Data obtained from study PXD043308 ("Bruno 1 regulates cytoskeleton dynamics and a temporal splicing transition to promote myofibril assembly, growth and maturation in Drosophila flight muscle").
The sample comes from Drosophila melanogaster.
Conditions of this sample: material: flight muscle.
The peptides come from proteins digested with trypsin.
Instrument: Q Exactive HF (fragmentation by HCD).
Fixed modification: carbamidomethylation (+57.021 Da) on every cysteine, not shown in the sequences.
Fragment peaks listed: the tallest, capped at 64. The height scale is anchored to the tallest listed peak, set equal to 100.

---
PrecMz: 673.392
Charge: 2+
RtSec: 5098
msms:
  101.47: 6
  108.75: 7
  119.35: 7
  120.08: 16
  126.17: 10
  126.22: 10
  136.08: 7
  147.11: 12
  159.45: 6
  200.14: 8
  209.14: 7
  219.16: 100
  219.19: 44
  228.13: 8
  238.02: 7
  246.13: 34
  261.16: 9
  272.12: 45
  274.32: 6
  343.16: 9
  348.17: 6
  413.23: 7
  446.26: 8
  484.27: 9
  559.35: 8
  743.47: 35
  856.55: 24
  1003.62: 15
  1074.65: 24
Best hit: DGVAFLALIDAIK
Confidence: 0.99
Theoretical neutral mass: 1344.7653 Da | Cleavages seen: 7 of 12 | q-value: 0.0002 | From protein: Muscle-specific protein 300 kDa (Msp300, M9MRD1) | Position in protein: 808-820 | Taxon: Drosophila melanogaster | Neutral mass: 1344.769 Da
Assignments: 120.08 is imm F | 147.11 is y1 | 228.13 is internal-GVA | 272.12 is b3 | 343.16 is b4 | 446.26 is y4 | 559.35 is y5 | 743.47 is y7 | 856.55 is y8 | 1003.62 is y9 | 1074.65 is y10